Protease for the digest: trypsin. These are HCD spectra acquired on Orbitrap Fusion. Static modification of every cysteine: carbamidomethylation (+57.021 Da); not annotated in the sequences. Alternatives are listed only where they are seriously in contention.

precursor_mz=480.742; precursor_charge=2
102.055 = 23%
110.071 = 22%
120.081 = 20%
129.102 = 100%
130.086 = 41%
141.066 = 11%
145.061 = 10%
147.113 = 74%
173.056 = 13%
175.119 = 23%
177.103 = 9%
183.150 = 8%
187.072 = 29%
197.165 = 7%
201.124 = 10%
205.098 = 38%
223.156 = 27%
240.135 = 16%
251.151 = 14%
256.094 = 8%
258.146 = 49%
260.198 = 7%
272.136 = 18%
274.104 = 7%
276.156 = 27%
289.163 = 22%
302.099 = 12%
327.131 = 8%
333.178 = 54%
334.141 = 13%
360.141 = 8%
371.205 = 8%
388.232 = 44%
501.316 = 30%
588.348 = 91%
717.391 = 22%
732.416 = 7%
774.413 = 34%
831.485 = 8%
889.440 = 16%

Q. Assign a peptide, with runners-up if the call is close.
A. AN(deam)GESLVNR
Estimated confidence: 0.99

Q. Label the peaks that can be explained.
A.
ion	m/z
y5	588.348
y3	388.232
y7	774.413
y4	501.316
b2	187.072
y1	175.119
immonium E	102.055
y2	289.163
y6	717.391
y2-NH3	272.136
y8	889.440
int(N(deam)GE)	302.099
int(GES-H2O)	256.094
y3-NH3	371.205
int(GES)	274.104

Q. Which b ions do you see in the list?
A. b2.